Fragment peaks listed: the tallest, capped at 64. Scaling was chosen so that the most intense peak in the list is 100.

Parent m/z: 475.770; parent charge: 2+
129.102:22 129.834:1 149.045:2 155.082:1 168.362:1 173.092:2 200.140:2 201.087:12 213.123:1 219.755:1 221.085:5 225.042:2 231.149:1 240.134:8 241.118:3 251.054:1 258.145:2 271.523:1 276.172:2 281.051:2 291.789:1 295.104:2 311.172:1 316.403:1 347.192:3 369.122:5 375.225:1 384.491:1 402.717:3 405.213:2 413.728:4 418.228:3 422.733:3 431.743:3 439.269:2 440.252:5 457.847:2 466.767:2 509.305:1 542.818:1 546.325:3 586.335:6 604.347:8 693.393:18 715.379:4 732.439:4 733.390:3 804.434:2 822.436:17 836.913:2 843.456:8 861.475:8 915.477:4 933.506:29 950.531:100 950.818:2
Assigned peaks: 347.192 y3 +KEA; 418.228 y4 +A; 546.325 y5 +K; 693.393 y6 +F; 822.436 y7 +E; 258.145 b2 +KE; 405.213 b3 +F; 604.347 b5 +KA; 732.439 b6 +K; 861.475 b7 +E; 201.087 y2-H2O; 402.717 y7-H2O^2; 240.134 b2-H2O; 241.118 b2-NH3; 586.335 b5-H2O; 422.733 b7-NH3^2; 466.767 precursor-H2O^2; 950.531 precursor
Likeliest peptide: KEFKAKEA
Confidence in the match: 0.99
Calculated mass: 949.5233 Da; Intensity explained: 60%

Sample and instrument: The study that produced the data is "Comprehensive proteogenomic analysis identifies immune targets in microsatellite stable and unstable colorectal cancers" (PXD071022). The sample analysed here came from Homo sapiens. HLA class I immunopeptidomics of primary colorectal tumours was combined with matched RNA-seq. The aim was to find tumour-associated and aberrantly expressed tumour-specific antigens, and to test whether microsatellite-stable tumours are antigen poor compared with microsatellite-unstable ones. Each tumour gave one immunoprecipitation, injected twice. Conditions of this sample: material: primary tumor tissue (large intestine); clinical group: colorectal adenocarcinoma; extract: HLA class I peptides (W6/32 immunoprecipitation). No protease was added before measurement. Measurements were performed with Orbitrap Ascend as the instrument.